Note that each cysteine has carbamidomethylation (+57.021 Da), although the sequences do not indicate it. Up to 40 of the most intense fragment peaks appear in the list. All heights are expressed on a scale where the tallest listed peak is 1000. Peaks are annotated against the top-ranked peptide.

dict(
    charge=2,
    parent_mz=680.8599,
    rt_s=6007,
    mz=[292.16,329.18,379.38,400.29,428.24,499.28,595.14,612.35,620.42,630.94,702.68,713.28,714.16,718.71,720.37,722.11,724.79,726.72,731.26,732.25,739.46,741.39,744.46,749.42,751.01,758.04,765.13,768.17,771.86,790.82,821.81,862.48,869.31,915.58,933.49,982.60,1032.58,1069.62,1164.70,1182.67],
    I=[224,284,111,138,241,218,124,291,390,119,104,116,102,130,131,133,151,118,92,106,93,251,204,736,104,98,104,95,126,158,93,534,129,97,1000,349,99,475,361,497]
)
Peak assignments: 292.16 [y2 +IC] | 620.42 [y5 +KLS] | 749.42 [y6 +E] | 862.48 [y7 +L] | 933.49 [y8 +A] | 1032.58 [y9 +V] | 329.18 [b3 +DVN] | 428.24 [b4 +V] | 499.28 [b5 +A] | 612.35 [b6 +L] | 741.39 [b7 +E] | 982.60 [b9 +KL] | 1069.62 [b10 +S] | 1182.67 [b11 +I] | 1164.70 [b11-H2O] | 400.29 [a4]
Shortlist:
#1 DVNVALEKLSIC: 0.99
PTMs: only the fixed ones
Elemental formula: C58H101N15O20S
Calculated mass: 1359.7068 Da
Precursor mass error: -1.1 ppm
Bonds covered: 8 of 11
Taxon: Schizosaccharomyces pombe
Measured neutral mass: 1359.705 Da

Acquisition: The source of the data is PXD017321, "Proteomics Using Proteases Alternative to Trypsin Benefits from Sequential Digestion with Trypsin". This one is from Schizosaccharomyces pombe OY26. Cells lysed in RIPA with protease inhibitors, short in-gel run on 4-12% Bis-Tris gel, reduction/alkylation, in-gel digestion (AspN or GluC, 16 h), C18 StageTip desalting; nanoLC C18 110 min gradient, Orbitrap Elite, top-20 CID in ion trap. Conditions of this sample: strain: oy26; material: whole cell lysate; extract: in-gel digest with AspN. Protein digestion was performed with Asp-N. The peptide ions were fragmented by CID; the mass spectrometer was LTQ Orbitrap Elite. Fragment tolerance: 0.5 m/z.